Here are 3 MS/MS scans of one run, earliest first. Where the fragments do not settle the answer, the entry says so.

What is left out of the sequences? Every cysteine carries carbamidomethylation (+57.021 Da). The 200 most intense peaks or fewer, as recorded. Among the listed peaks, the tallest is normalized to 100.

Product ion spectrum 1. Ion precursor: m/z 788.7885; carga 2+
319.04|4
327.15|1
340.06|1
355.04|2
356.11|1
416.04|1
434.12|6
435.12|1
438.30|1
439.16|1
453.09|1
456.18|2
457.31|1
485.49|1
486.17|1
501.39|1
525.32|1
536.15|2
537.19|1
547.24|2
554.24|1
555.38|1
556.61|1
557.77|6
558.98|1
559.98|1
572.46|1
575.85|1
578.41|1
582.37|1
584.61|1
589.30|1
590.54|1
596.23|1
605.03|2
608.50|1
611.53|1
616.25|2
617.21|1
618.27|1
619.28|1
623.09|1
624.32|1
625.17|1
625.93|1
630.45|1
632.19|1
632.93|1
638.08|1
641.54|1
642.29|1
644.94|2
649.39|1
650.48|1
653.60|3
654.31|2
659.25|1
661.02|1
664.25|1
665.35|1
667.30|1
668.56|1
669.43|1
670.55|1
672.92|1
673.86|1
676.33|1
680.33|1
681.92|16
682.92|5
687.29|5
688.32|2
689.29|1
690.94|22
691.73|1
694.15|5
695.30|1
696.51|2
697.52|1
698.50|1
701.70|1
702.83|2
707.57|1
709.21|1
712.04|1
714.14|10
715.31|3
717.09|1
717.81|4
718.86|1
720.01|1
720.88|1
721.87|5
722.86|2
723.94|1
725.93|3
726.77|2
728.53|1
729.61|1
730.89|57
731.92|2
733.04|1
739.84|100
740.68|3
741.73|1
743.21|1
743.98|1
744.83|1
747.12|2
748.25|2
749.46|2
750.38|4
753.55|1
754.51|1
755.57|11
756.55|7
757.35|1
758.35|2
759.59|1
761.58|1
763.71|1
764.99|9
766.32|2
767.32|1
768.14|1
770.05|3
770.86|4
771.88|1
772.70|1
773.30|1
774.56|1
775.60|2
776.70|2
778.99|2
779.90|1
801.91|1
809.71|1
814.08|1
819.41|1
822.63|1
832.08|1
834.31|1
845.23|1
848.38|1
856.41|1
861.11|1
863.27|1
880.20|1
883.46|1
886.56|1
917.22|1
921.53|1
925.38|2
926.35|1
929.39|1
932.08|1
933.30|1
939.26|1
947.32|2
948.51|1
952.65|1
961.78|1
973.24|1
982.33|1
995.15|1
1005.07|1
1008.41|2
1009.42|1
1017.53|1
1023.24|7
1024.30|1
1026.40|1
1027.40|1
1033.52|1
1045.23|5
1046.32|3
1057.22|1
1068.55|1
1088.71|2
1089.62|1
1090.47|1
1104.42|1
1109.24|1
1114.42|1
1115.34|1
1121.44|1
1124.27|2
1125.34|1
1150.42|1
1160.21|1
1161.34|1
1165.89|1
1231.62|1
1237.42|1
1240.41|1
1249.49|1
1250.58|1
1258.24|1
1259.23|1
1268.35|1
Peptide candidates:
- TAS(ph)LTS(ph)AAS(ph)IDGSR - likely
- T(ph)ASLTS(ph)AAS(ph)IDGSR - unlikely
Fragment ions (best match):
319.04: y3
434.12: y4
547.24: y5
714.14: y6
1023.24: y9
1124.27: y10
616.25: y6-H3PO4
687.29: y7-H3PO4
925.38: y9-H3PO4
355.04: b4-H3PO4
536.15: b5-H2O
694.15: b7-H3PO4
764.99: b8-H3PO4
1045.23: b10-H3PO4
739.84: p-H3PO4++
356.11: b4-H3PO4 iso1
435.12: y4 iso1
537.19: b5-H2O iso1
617.21: y6-H3PO4 iso1
688.32: y7-H3PO4 iso1
695.30: b7-H3PO4 iso1
715.31: y6 iso1
926.35: y9-H3PO4 iso1
1024.30: y9 iso1
1046.32: b10-H3PO4 iso1
1125.34: y10 iso1

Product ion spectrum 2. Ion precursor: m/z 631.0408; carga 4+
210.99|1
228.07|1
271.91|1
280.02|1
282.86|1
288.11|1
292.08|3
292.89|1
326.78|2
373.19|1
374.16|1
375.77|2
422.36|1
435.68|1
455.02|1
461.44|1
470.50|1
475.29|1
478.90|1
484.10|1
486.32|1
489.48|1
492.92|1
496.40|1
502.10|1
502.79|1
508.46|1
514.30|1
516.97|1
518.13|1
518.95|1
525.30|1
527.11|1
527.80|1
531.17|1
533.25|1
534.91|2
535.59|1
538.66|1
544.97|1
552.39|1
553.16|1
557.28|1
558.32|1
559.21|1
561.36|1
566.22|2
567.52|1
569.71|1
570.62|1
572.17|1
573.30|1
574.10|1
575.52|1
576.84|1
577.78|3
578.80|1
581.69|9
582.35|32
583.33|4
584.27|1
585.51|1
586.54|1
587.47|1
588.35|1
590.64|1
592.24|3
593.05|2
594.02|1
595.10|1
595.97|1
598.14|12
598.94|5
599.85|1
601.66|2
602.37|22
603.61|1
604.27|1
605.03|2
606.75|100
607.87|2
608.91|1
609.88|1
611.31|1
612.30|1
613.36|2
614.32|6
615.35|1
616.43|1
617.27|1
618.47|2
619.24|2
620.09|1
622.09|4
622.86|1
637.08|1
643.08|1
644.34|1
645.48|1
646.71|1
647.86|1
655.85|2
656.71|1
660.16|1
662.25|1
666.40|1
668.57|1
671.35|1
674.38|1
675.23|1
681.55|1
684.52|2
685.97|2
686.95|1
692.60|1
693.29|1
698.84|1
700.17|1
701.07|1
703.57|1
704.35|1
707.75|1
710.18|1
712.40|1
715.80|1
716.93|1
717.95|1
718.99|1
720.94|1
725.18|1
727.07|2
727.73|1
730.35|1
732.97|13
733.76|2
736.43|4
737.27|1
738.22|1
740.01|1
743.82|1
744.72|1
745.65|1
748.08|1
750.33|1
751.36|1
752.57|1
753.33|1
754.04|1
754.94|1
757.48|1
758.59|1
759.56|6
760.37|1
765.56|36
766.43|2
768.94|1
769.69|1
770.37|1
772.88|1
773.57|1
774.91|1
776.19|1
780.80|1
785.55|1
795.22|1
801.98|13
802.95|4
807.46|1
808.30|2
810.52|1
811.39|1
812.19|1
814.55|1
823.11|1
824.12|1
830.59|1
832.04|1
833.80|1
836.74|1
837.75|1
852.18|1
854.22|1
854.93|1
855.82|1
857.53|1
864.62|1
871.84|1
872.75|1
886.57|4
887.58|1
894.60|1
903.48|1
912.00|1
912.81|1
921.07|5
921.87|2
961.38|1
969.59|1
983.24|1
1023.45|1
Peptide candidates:
- VQSLEGEKLS(ph)PKS(ph)DIS(ph)PLTPR - possible
- VQS(ph)LEGEKLSPKS(ph)DIS(ph)PLTPR - unlikely
- VQS(ph)LEGEKLS(ph)PKSDIS(ph)PLTPR - unlikely
Fragment ions (best match):
685.97: y11++
736.43: y18+++
614.32: b6
886.57: b15++
732.97: y19-H3PO4+++
801.98: y20-H2O+++
921.07: b16-H3PO4++
765.56: y19+++ or y7-H3PO4
606.75: p-H3PO4++++
615.35: b6 iso1

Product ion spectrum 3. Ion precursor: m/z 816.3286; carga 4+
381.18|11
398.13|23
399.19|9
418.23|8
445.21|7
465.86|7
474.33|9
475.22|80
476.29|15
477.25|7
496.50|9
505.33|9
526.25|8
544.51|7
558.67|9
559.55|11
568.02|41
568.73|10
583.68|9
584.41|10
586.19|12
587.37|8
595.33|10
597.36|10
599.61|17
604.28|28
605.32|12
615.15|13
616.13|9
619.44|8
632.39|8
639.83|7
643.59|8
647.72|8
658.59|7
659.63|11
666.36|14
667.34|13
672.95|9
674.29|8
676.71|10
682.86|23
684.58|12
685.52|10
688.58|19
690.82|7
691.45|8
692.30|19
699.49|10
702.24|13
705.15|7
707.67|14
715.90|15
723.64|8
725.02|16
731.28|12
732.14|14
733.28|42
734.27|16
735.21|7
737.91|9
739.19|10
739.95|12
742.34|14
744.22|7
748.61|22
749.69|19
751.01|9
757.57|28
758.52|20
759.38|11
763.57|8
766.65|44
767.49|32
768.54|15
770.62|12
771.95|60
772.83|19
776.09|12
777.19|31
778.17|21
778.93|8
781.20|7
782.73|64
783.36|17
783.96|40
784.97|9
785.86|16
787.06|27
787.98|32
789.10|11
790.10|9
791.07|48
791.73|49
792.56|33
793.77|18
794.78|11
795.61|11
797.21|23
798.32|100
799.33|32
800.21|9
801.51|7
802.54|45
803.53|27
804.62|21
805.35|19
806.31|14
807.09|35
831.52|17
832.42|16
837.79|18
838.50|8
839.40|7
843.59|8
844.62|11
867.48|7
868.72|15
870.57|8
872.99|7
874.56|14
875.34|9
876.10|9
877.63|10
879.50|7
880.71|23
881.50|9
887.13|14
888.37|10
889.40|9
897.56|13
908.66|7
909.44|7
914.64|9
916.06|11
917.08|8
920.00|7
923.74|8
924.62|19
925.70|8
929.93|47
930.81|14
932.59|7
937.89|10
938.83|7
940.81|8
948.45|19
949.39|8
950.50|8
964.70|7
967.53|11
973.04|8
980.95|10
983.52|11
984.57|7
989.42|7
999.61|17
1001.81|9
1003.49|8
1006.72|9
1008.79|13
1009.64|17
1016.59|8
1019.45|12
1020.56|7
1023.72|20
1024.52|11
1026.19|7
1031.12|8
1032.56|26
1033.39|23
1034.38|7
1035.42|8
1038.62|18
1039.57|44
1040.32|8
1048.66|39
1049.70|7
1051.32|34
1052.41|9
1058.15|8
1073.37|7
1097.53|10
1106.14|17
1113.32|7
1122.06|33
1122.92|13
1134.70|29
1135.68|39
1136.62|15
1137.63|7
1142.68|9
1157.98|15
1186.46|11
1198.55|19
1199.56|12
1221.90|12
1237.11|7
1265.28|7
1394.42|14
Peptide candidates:
- EGTQQASEGYFS(ph)QSQEEEFAQSEEPCAK selected as M+1 - possible
- EGTQQASEGYFSQS(ph)QEEEFAQSEEPCAK selected as M+1 - unlikely
- EGTQQASEGYFS(ph)Q(deam)SQEEEFAQSEEPCAK - unlikely
Fragment ions (best match):
475.22: y4
604.28: y5
733.28: y6
948.45: y8
1019.45: y9
1032.56: y17++
1106.14: y18++
615.15: b6
702.24: b7
1051.32: b10
1198.55: b11
791.07: b14++
1048.66: b18++
1122.06: b19++
999.61: b18-H3PO4++
1039.57: b18-H2O++
791.73: p-H3PO4++++
476.29: y4 iso1
605.32: y5 iso1
734.27: y6 iso1
949.39: y8 iso1
1020.56: y9 iso1
1052.41: b10 iso1
1199.56: b11 iso1

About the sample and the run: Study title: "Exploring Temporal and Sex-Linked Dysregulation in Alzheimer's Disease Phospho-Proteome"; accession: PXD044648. Species of origin: Mus musculus. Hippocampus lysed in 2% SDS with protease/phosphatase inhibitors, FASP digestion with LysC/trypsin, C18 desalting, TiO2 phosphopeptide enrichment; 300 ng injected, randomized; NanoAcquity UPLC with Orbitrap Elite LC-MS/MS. The sample: material: hippocampus; time: 9 months of age; extract: TiO2-enriched phosphopeptides. Proteins were digested with trypsin. The peptide ions were fragmented by CID; the mass spectrometer was LTQ Orbitrap Elite. Expect fragment mass errors of up to 0.5 m/z.